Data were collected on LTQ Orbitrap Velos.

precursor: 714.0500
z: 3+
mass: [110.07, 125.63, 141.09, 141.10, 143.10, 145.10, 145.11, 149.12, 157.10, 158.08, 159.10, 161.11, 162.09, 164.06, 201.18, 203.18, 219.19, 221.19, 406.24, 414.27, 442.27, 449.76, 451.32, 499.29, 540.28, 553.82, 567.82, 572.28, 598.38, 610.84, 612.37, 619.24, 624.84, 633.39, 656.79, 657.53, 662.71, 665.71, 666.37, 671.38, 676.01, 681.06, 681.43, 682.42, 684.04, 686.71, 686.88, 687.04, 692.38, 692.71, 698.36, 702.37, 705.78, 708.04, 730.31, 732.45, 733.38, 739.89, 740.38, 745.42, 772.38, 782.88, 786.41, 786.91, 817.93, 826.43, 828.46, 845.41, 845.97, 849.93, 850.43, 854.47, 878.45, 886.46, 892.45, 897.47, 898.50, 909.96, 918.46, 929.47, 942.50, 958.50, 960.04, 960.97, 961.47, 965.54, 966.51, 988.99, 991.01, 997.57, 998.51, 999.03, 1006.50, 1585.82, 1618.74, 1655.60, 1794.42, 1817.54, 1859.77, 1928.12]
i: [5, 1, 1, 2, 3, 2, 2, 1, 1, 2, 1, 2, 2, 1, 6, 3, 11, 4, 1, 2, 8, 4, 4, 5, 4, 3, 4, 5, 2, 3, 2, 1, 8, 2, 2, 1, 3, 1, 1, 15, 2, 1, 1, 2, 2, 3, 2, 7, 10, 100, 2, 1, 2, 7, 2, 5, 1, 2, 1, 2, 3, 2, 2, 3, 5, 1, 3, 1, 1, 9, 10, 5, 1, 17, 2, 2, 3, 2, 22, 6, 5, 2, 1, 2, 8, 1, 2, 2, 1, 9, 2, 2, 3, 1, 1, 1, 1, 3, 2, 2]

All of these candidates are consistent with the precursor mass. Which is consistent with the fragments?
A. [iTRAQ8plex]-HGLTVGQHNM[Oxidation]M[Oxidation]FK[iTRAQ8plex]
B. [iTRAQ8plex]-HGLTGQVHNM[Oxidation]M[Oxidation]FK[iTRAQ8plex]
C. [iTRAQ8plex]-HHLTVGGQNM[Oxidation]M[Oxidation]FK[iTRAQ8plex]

B - [iTRAQ8plex]-HGLTGQVHNM[Oxidation]M[Oxidation]FK[iTRAQ8plex].

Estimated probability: 99%
Ion assignments:
451.32	y1 +K[iTRAQ8plex]
598.38	y2 +F
745.42	y3 +M[Oxidation]
892.45	y4 +M[Oxidation]
1006.50	y5 +N
572.28	y6++ +H
849.93	y12++
442.27	b1 +[iTRAQ8plex]-H
499.29	b2 +G
612.37	b3 +L
898.50	b6 +TGQ
449.76	b6++
997.57	b7 +V
567.82	b8++ +H
624.84	b9++ +N
698.36	b10++ +M[Oxidation]
845.41	b12++ +M[Oxidation]F
681.43	y3-CH4SO
828.46	y4-CH4SO
942.50	y5-CH4SO
540.28	y6-CH4SO++
817.93	y12-CH4SO++
414.27	a1
692.71	precursor-CH4SO+++
708.04	precursor-H2O+++
110.07	immonium H
850.43	y12++ M+1